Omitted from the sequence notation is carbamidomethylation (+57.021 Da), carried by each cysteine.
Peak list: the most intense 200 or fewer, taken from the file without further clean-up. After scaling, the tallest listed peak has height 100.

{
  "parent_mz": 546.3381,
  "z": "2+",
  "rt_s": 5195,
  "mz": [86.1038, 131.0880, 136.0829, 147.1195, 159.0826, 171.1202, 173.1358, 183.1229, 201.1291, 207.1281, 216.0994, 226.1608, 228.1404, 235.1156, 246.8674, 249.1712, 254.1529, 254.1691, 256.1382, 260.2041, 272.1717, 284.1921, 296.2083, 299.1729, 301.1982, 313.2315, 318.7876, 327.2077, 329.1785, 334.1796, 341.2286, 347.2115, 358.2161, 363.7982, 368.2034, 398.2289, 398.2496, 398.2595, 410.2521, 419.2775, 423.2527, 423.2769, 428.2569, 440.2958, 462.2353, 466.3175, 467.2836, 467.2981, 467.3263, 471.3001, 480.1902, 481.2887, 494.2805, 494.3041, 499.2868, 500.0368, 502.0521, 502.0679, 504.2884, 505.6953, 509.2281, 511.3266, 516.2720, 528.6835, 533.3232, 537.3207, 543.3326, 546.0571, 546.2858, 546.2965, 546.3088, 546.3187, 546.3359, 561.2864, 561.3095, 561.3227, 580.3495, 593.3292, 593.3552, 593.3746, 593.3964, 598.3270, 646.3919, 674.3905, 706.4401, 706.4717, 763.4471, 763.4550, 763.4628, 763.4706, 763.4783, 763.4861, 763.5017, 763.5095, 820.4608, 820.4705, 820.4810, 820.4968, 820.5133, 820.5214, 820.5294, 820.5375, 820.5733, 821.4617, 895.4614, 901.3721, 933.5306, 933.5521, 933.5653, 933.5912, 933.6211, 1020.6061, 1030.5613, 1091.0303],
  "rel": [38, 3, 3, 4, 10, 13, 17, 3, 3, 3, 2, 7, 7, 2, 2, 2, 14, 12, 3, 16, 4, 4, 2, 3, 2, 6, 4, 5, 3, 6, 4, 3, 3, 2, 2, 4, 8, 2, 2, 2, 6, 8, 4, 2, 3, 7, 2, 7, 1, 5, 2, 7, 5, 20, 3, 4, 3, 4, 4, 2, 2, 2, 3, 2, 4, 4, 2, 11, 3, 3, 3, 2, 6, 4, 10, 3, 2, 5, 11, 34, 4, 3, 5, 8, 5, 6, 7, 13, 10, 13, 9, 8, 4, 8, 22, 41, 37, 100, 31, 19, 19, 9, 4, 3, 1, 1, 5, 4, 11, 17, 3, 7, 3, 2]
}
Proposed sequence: ASLGGIVAYLK (very strong)
Modifications: none
Chemical formula: C51H86N12O14
Monoisotopic mass: 1090.6386 Da
Explained intensity: 31%
Bond coverage: 9 of 10
Measured neutral mass: 1090.662 Da
Fragment annotation:
* 820.50 = y8
* 593.37 = y5
* 494.30 = y4
* 260.20 = y2
* 254.15 = b3-H2O
* 763.47 = y7
* 933.57 = y9
* 159.08 = b2
* 467.30 = y9^2
* 481.29 = b6-H2O
* 1020.61 = y10
* 334.18 = internal VAY
* 423.25 = y3
* 327.21 = internal GGIV
* 706.44 = y6
* 284.19 = internal IVA
* 537.32 = p-H2O^2
* 329.18 = b4
* 499.29 = b6
* 580.35 = b7-H2O
* 368.20 = b5-H2O
* 546.32 = p^2

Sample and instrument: Sample: Amphibalanus amphitrite. Proteins were proteolysed with trypsin. Instrument used: TripleTOF 5600.